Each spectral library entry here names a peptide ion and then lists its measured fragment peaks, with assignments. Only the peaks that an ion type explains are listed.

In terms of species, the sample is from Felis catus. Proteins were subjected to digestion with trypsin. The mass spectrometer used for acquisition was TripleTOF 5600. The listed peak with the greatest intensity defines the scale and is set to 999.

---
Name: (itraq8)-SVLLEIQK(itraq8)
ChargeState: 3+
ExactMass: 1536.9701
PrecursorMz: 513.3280
mz: [243.1360,305.2133,364.2529,392.2448,451.3181,463.3204,473.3004,491.3113,562.3466,576.4005,579.3758,604.3949,692.4632,717.4733,846.5352]
intensity: [85,147,30,446,477,163,224,824,281,137,177,999,82,344,220]
assignment: ["int. LE","cleaved tag","a1","b1","y1","a2","b2-H2O","b2","y2-NH3","a3","y2","b3","y3","b4","b5"]
Probability: 99%

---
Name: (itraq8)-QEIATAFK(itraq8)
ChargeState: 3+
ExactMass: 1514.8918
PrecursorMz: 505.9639
mz: [305.2114,405.2771,433.2714,434.2925,451.3172,534.3145,562.3070,598.3968,647.4094,675.3895,746.4362,829.4592]
intensity: [369,79,555,63,850,171,999,172,81,238,203,146]
assignment: ["cleaved tag","a1","b1","y1-NH3","y1","a2","b2","y2","a3","b3","b4","b5-H2O"]
Probability: 99%